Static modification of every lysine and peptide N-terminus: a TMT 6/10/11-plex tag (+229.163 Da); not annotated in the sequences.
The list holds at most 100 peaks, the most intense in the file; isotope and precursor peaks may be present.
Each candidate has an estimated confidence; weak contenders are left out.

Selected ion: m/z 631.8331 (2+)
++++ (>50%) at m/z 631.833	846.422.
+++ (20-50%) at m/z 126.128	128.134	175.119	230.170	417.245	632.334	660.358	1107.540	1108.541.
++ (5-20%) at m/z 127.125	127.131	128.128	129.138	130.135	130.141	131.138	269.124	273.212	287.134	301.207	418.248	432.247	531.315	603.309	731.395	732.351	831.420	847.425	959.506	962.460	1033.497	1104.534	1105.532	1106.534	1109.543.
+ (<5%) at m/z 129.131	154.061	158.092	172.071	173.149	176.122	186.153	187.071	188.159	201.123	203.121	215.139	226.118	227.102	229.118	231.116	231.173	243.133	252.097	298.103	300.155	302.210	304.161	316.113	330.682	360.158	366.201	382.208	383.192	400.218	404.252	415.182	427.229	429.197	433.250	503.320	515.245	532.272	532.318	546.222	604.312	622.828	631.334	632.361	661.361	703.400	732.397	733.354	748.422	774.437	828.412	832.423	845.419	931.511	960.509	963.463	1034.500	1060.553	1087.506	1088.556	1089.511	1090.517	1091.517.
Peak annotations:
175.119  y1 +R
304.161  y2 +E
417.245  y3 +L
532.272  y4 +D
603.309  y5 +A
732.351  y6 +E
831.420  y7 +V
962.460  y8 +M
301.207  b1 +A
432.247  b2 +M
531.315  b3 +V
660.358  b4 +E
731.395  b5 +A
846.422  b6 +D
959.506  b7 +L
1088.556  b8 +E
158.092  y1-NH3
287.134  y2-NH3
400.218  y3-NH3
515.245  y4-NH3
828.412  b6-H2O
273.212  a1
404.252  a2
503.320  a3
632.361  a4
703.400  a5
931.511  a7
1060.553  a8
622.828  p-H2O^2+
631.833  p^2+
187.071  int. AD
201.123  int. VE-CO
203.121  int. MV-CO
215.139  int. LE-CO
229.118  int. VE
231.116  int. MV
243.133  int. LE
298.103  int. EAD-H2O
300.155  int. VEA
316.113  int. EAD
360.158  int. MVE
415.182  int. VEAD
429.197  int. EADL
230.170  whole tag
126.128  tag reporter
127.125  tag reporter
127.131  tag reporter
128.128  tag reporter
128.134  tag reporter
129.131  tag reporter
129.138  tag reporter
130.135  tag reporter
130.141  tag reporter
131.138  tag reporter
176.122  y1 iso1
231.173  whole tag iso1
302.210  b1 iso1
418.248  y3 iso1
433.250  b2 iso1
532.318  b3 iso1
604.312  y5 iso1
632.334  p^2+ iso1
661.361  b4 iso1
732.397  b5 iso1
733.354  y6 iso1
832.423  y7 iso1
847.425  b6 iso1
960.509  b7 iso1
963.463  y8 iso1
Best hit: AMVEADLER
Reliability: 0.99
Modified residues: only the fixed ones | Elemental formula: C50[13C]4H92N13[15N]O18S | Theoretical neutral mass: 1261.6539 Da | Error: -1.8 ppm | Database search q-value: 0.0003 | Precursor neutral mass: 1261.652 Da | Order not shown by the fragments: none

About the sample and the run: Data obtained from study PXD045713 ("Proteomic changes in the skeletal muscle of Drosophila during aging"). Organism: Drosophila melanogaster. Conditions of this sample: run type: fraction series; strain: w1118; material: thorax (skeletal muscle), male; mixed conditions: age 1 week and 8 weeks; fraction: 3. The proteins underwent trypsin digestion. Acquired on Orbitrap Fusion with HCD.